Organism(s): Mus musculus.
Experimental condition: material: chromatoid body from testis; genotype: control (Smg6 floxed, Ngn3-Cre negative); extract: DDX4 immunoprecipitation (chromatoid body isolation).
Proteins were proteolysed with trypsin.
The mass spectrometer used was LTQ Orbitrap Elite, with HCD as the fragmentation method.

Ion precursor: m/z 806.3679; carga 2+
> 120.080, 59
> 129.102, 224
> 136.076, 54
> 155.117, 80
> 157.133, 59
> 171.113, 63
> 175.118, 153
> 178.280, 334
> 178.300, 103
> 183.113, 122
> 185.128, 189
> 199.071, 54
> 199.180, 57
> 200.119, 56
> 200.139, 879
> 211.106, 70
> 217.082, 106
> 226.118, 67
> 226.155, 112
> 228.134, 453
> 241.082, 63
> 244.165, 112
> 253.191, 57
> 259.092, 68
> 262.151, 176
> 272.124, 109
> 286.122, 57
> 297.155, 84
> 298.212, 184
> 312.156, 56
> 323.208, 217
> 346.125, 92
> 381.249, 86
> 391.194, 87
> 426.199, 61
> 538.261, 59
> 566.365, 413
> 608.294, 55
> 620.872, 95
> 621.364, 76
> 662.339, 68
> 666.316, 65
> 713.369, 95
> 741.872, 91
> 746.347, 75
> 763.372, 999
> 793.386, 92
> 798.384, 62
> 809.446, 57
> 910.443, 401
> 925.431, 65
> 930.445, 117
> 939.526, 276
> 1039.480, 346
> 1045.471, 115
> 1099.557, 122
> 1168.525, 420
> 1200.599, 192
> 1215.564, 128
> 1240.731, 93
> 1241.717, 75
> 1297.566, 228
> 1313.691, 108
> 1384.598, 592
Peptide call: NLSEEEFPQFESR 99%
PTMs: none
Molecular formula: C70H102N18O26
Theoretical neutral mass: 1610.7213 Da
Mass error: -0.0 ppm
Matched intensity: 54%
Bonds covered: 11 of 12
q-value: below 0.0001
Species: Mus musculus
Marked peaks: y6 = 763.372, a2 = 200.139, y11 = 1384.598, b2 = 228.134, y9 = 1168.525, y7 = 910.443, y8 = 1039.480, y10 = 1297.566, y2 = 262.151, y1 = 175.118, SE internal = 217.082, SEE internal = 346.125, y3 = 391.194, b3-H2O = 297.155, y6-NH3 = 746.347, b2-NH3 = 211.106, EE internal = 259.092, PQ internal = 226.118, y5 = 666.316, EE-H2O internal = 241.082, b4-H2O = 426.199, imm(F) = 120.080, y4 = 538.261, SE-H2O internal = 199.071